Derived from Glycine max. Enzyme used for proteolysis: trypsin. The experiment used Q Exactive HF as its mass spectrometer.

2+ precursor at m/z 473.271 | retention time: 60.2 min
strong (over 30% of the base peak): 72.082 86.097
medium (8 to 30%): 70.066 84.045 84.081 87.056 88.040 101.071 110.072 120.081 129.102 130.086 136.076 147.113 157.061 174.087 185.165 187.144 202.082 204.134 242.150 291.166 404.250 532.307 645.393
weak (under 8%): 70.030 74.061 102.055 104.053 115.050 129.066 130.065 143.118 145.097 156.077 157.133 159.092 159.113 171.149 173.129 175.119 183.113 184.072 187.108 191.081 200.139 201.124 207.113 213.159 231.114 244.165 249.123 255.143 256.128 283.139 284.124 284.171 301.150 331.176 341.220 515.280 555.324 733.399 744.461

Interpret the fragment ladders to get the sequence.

The neutral mass of the precursor (m/z 473.271, 2+) is 944.527 Da.

The y ladder begins at 19.018 (water plus a proton) and is read from the C-terminus:
y1 147.113: +128.095 = K
y2 204.134: +57.021 = G
y3 291.166: +87.032 = S
y4 404.250: +113.084 = L/I
y5 532.307: +128.057 = Q
y6 645.393: +113.086 = L/I
y7 744.461: +99.068 = V
Whole peptide (MH+) minus the last y ion: 201.07 = a mass that would fit N + S

Reading the b ions from the N-terminus, with a proton (1.007) as the start:
b2 202.082: +201.075 = a mass that would fit N + S
b3 301.150: +99.068 = V

Result: <gap 201.075>VLQLSGK, incomplete where a mass is shown. Mass does not tell L from I, so L stands for either.

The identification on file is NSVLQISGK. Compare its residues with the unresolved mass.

201.075 Da is NS, whose residues add up to 201.075.
Whole peptide: calculated 944.529 Da, measured 944.527.

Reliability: 99%
Explained peaks: 86.097 [L/I immonium]; 72.082 [V immonium]; 291.166 [y3]; 87.056 [a1]; 147.113 [y1]; 84.081 [K-NH3 immonium]; 129.102 [y1-H2O]; 645.393 [y6]; 174.087 [a2]; 202.082 [b2]; 242.150 [LQ internal]; 185.165 [VL-CO internal]; 130.086 [y1-NH3]; 204.134 [y2]; 404.250 [y4]; 532.307 [y5]; 84.045 [Q-NH3 immonium]; 101.071 [Q immonium]; 301.150 [b3]; 283.139 [b3-H2O]; 515.280 [y5-NH3]; 184.072 [b2-H2O]; 183.113 [IS-H2O internal]; 173.129 [IS-CO internal]; 744.461 [y7]; 341.220 [VLQ internal]; 213.159 [VL internal]; 284.124 [b3-NH3]; 201.124 [IS internal]; 187.108 [y2-NH3]